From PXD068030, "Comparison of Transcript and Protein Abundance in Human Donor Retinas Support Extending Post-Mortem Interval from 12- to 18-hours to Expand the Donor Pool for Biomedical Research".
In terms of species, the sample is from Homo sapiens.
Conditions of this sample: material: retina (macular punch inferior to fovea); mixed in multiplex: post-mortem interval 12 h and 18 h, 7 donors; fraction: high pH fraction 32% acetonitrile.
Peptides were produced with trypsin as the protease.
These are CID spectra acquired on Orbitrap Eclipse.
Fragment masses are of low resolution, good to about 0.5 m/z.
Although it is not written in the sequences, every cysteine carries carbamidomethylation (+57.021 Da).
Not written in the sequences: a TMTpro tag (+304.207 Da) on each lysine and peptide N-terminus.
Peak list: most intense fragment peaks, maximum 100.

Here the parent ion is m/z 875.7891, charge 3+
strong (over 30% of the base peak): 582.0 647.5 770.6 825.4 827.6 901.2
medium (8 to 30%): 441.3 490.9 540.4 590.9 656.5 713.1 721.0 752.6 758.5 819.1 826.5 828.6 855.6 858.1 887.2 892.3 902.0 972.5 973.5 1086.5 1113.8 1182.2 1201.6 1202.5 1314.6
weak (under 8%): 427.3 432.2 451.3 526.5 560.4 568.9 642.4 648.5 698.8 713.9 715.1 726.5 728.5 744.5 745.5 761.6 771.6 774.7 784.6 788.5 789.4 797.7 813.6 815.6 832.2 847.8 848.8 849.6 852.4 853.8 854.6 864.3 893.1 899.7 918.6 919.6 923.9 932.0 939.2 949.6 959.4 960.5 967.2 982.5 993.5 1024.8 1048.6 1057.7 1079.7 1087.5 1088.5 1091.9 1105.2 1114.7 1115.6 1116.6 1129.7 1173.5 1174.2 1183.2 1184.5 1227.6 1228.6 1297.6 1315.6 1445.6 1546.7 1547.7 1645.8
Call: AALPSHVVTMLDNFPTNLHPM[Oxidation]
Reliability: 0.80
Not ruled out: AALPSHVVTMLDNFPTNLHP[Oxidation]M, 0.15
Protein match: Citrate synthase, mitochondrial (CS, O75390)
Residues: 145-165
Species: Homo sapiens
Precursor neutral mass: 2624.345 Da
What each peak is, assuming the first: 728.5 y(6), 825.4 y(7), 972.5 y(8), 1086.5 y(9), 1201.6 y(10), 1314.6 y(11), 1445.6 y(12), 1546.7 y(13), 1645.8 y(14), 560.4 b(3), 744.5 b(5), 441.3 b(6)^2, 490.9 b(7)^2, 1079.7 b(8), 540.4 b(8)^2, 590.9 b(9)^2, 656.5 b(10)^2, 713.1 b(11)^2, 770.6 b(12)^2, 827.6 b(13)^2, 901.2 b(14)^2, 949.6 b(15)^2, 1113.8 b(18)^2, 1182.2 b(19)^2, 1297.6 y(11)-NH3, 726.5 b(5)-H2O, 582.0 b(9)-H2O^2, 647.5 b(10)-H2O^2, 892.3 b(14)-H2O^2 or b(14)-NH3^2, 826.5 y(7) iso1, 973.5 y(8) iso1, 1087.5 y(9) iso1, 1202.5 y(10) iso1, 1315.6 y(11) iso1, 1547.7 y(13) iso1